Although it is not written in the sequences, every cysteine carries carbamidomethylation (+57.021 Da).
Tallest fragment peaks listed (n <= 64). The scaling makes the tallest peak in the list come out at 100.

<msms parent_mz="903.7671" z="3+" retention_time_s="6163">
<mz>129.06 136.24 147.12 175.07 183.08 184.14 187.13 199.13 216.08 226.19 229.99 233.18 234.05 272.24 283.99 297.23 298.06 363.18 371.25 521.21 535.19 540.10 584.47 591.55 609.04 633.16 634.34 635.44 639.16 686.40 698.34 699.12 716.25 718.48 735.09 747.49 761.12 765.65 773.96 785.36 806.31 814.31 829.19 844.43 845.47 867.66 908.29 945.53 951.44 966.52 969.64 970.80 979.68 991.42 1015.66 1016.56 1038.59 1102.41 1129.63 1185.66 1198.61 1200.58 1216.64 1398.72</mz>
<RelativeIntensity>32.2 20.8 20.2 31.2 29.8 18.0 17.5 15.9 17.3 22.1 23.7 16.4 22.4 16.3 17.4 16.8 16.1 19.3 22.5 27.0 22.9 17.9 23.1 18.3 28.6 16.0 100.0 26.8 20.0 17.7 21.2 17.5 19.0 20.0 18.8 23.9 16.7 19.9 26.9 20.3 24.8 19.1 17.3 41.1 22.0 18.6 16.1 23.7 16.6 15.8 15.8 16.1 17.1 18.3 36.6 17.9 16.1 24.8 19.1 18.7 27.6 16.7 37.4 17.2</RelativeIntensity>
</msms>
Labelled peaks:
| m/z | ion |
|---|---|
| 147.12 | y1 +K |
| 234.05 | y2 +S |
| 363.18 | y3 +E |
| 634.34 | y6 +PSS |
| 844.43 | y8 +PL |
| 945.53 | y9 +T |
| 686.40 | b6 |
| 1015.66 | b9 +DVD |
| 1129.63 | b10 +N |
| 1216.64 | b11 +S |
| 609.04 | b11++ |
| 129.06 | y1-H2O |
| 216.08 | y2-H2O |
| 1185.66 | y12-H3PO4 |
| 1198.61 | b11-H2O |
| 747.49 | y7 or y14++ |
| 635.44 | y6 13C |
| 845.47 | y8 13C |
| 1016.56 | b9 13C |
Candidates: {"STLLRDDVDNSPLGS(+79.97)NTPLPSSESK": "55%", "STLLRDDVDNSPLGSNT(+79.97)PLPSSESK": "40%"}
Localization is not certain.
From protein: Vacuolar membrane-associated protein IML1 (IML1, P47170) | Residues: 727-751 | Protein's organism: Saccharomyces cerevisiae | Precursor neutral mass: 2708.279 Da

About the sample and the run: Sampled organism(s): Saccharomyces cerevisiae. The study examines how the TORC1 regulators Ait1, Gcn2 and SEAC/GATOR tune TORC1 signalling in budding yeast as cells shift from glutamine to proline medium and then to complete nitrogen starvation. Phosphoproteomics, with total protein measured from the enrichment flow-through, is compared across mutant strains and nitrogen conditions. Digestion enzyme: trypsin. MS/MS acquired on Orbitrap Fusion Lumos. Fragment masses are of low resolution, good to about 0.5 m/z.